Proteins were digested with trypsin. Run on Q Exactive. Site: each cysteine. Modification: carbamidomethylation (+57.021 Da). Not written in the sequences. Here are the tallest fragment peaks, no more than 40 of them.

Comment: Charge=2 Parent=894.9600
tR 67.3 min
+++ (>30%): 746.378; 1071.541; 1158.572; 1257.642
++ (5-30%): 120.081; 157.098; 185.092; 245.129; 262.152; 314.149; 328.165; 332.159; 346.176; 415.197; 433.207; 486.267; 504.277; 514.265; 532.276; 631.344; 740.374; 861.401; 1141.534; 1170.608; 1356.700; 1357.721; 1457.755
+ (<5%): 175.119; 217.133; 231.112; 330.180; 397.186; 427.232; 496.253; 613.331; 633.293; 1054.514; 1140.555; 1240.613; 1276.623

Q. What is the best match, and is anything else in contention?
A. SPFTVVSPLDLNQESR
Confidence: 99%

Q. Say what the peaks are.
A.
* 120.081 = imm. F
* 157.098 = a(2)
* 175.119 = y(1)
* 185.092 = b(2)
* 217.133 = int(PF-CO)
* 245.129 = int(PF)
* 262.152 = y(2)
* 314.149 = b(3)-H2O
* 328.165 = int(PFT-H2O)
* 332.159 = b(3)
* 346.176 = int(PFT)
* 415.197 = b(4)-H2O
* 433.207 = b(4)
* 504.277 = a(5)
* 514.265 = b(5)-H2O
* 532.276 = b(5)
* 613.331 = b(6)-H2O
* 631.344 = b(6)
* 633.293 = y(5)
* 746.378 = y(6)
* 861.401 = y(7)
* 1054.514 = y(9)-NH3
* 1071.541 = y(9)
* 1140.555 = y(10)-H2O
* 1158.572 = y(10)
* 1240.613 = y(11)-NH3
* 1257.642 = y(11)
* 1356.700 = y(12)
* 1457.755 = y(13)

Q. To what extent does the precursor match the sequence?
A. The m/z calculates to 894.9600, so the error is 0.0 ppm.

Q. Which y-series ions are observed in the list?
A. y1, y2, y5, y6, y7, y9, y10, y11, y12 and y13.

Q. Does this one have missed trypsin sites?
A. Zero.

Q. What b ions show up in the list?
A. b2, b3, b4, b5 and b6.